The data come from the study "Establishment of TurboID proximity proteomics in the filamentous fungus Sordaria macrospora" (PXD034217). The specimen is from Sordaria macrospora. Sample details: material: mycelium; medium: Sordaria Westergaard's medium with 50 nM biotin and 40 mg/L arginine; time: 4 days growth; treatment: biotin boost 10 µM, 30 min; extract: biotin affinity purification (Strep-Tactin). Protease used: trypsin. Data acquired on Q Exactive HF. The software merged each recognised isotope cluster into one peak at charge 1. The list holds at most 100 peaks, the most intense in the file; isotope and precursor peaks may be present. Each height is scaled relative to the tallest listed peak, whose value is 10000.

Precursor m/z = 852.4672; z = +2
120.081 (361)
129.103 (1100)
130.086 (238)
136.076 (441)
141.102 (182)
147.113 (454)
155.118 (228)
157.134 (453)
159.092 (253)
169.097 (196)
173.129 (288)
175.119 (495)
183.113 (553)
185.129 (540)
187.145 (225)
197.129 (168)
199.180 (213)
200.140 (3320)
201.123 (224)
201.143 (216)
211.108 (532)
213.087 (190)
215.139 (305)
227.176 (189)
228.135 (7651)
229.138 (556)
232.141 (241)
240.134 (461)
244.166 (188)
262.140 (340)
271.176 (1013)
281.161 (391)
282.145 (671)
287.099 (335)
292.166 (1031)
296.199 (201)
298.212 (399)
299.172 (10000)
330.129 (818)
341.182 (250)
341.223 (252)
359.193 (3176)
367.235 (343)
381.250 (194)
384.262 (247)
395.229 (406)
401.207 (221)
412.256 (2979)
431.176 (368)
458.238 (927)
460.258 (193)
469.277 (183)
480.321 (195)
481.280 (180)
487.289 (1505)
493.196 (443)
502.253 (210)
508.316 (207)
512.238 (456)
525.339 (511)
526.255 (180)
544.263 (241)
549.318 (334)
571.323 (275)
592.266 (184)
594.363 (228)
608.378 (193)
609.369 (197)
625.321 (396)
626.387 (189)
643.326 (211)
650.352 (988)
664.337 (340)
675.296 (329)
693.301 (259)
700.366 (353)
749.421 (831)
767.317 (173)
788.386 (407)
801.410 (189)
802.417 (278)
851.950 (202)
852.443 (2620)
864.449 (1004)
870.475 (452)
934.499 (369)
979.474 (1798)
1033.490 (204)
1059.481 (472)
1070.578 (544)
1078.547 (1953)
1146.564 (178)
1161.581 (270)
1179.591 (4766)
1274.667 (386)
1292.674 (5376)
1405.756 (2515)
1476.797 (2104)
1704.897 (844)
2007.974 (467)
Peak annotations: 299.17 -> b3; 228.14 -> b2; 1292.67 -> y11; 1179.59 -> y10; 200.14 -> a2; 359.19 -> y3; 412.26 -> b4; 1405.76 -> y12; 1476.80 -> y13; 1078.55 -> y9; 979.47 -> y8; 487.29 -> y4; 129.10 -> y1-H2O; 292.17 -> internal YK; 271.18 -> a3; 864.45 -> y7; 650.35 -> y5; 749.42 -> y6; 330.13 -> internal VDD; 282.15 -> b3-NH3; 229.14 -> b2 iso1; 183.11 -> internal TV-H2O; 185.13 -> internal LA; 211.11 -> b2-NH3; 525.34 -> b5; 147.11 -> y1; 157.13 -> internal LA-CO; 493.20 -> internal DDVY; 136.08 -> imm. Y; 395.23 -> b4-NH3; 298.21 -> internal LAI; 281.16 -> b3-H2O; 1274.67 -> y11-H2O; 431.18 -> internal TVDD; 262.14 -> y2; 215.14 -> internal LT; 173.13 -> internal TV-CO; 1161.58 -> y10-H2O; 341.18 -> y3-H2O; 384.26 -> a4; 130.09 -> y1-NH3; 187.15 -> internal LT-CO; 201.12 -> internal TV; 201.14 -> a2 iso1; 199.18 -> internal IL-CO; 508.32 -> b5-NH3; 608.38 -> b6-H2O; 213.09 -> internal PD; 227.18 -> internal IL; 626.39 -> b6; 469.28 -> y4-H2O; 197.13 -> internal LT-H2O
Possible sequences:
  NLAILTVDDVYKPDK (confidence 0.99)
Formula: C77H126N18O25
Cleavages seen: 13 of 14
Taxon: Sordaria macrospora
Measured neutral mass: 1702.920 Da
Order not fixed by the main ion series: N1-L2